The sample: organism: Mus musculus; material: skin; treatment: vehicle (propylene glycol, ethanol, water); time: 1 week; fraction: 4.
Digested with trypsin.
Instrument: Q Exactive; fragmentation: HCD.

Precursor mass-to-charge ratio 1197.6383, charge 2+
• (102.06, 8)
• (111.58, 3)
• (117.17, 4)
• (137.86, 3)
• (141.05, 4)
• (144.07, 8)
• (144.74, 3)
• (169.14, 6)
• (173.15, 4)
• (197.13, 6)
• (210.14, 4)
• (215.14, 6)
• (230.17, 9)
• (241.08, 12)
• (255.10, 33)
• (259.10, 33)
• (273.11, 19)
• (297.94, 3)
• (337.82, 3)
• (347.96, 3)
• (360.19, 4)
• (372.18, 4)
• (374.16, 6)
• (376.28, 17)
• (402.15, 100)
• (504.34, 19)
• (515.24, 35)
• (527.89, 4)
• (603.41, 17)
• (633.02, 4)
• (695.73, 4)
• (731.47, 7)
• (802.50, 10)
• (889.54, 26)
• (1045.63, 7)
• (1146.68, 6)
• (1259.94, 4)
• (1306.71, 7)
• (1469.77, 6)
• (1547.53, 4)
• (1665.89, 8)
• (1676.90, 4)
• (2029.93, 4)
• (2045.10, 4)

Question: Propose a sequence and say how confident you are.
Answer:
* (ac)-TEELITPVYC(cam)TGVSAQVQK(tmt) (confidence 0.99)

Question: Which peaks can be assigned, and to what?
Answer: y1+ 376.28; y2+ 504.34; y3+ 603.41; y4+ 731.47; y5+ 802.50; y6+ 889.54; y8+ 1045.63; y9+ 1146.68; y10+ 1306.71; y11+ 1469.77; y13+ 1665.89; b1+ 144.07; b2+ 273.11; b3+ 402.15; b4+ 515.24; b2-H2O+ 255.10; a3+ 374.16; int. PV-CO 169.14; int. PV 197.13; int. IT 215.14; int. EE-H2O 241.08; int. EE 259.10; int. PVY 360.19; int. EEL 372.18; imm E 102.06; whole tag 230.17

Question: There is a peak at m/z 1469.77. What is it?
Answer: You are looking at y11+ at m/z 1469.77, which corresponds to the last 11 residues (YCTGVSAQVQK), charge 1+.